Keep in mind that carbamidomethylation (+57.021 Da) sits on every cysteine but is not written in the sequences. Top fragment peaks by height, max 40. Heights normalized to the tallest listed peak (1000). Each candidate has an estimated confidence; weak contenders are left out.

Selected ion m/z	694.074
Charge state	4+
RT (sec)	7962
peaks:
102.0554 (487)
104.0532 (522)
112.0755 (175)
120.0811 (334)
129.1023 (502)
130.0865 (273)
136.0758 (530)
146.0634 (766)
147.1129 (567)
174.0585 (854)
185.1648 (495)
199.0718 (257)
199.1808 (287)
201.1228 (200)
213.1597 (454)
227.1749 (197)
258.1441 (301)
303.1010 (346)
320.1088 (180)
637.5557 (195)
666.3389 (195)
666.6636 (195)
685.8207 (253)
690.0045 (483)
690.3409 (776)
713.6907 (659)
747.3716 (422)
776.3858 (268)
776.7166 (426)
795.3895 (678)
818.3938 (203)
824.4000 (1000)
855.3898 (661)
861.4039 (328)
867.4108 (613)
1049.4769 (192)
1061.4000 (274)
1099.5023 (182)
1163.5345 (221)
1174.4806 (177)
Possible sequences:
* (+42.01)-MESGSTAASEEARSLRECELYVQK: 0.90
Modified residues: acetylation on the N-terminus | Elemental formula: C113H185N33O44S2 | Calculated monoisotopic mass: 2772.2695 Da | From protein: cAMP-dependent protein kinase type I-alpha regulatory subunit (PRKAR1A, P10644) | Protein's organism: Homo sapiens | Neutral mass: 2772.267 Da | Order taken from the database: A8-Q23
Fragment matches:
| m/z | ion |
|---|---|
| 147.1129 | y1 |
| 690.0045 | y17+++ |
| 713.6907 | y18+++ |
| 747.3716 | y19+++ |
| 776.3858 | y20+++ |
| 795.3895 | y21+++ |
| 824.4000 | y22+++ |
| 867.4108 | y23+++ |
| 174.0585 | b1 |
| 303.1010 | b2 |
| 129.1023 | y1-H2O |
| 130.0865 | y1-NH3 |
| 258.1441 | y2-NH3 |
| 146.0634 | a1 |
| 201.1228 | SL internal |
| 102.0554 | imm E |
| 104.0532 | imm M |
| 136.0758 | imm Y |
| 690.3409 | y17+++ isotope |
| 776.7166 | y20+++ isotope |

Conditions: The sample comes from Homo sapiens. Sample conditions: material: colorectal tissue, microdissected cells (FFPE); clinical group: adenoma. Peptides were produced with trypsin as the protease. Peptide fragmentation: HCD.